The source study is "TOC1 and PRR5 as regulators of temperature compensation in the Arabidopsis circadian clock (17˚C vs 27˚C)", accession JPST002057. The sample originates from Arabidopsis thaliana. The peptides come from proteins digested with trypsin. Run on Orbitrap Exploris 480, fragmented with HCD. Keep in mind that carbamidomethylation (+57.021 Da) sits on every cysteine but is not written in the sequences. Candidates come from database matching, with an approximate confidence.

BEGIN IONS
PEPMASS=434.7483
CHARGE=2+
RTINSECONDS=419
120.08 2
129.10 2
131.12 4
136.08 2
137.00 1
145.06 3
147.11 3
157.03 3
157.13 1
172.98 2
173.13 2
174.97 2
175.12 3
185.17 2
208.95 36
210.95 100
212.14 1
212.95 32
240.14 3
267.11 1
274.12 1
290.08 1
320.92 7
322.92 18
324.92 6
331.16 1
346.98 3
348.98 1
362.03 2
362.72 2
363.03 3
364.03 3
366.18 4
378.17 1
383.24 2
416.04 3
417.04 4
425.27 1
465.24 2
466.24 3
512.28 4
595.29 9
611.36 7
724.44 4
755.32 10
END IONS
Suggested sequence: GSLVEHVK
Conf.: high, 90%
Lower-ranked matches: none
PTMs: none
Formula: C38H65N11O12
Mass error: +0.7 ppm
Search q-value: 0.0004
Precursor neutral mass: 867.482 Da
Peaks accounted for: y1-H2O (129.10), b2 (145.06), y1 (147.11), b3-H2O (240.14), y6++ (362.72), y3 (383.24), y4 (512.28), y5 (611.36), y6 (724.44)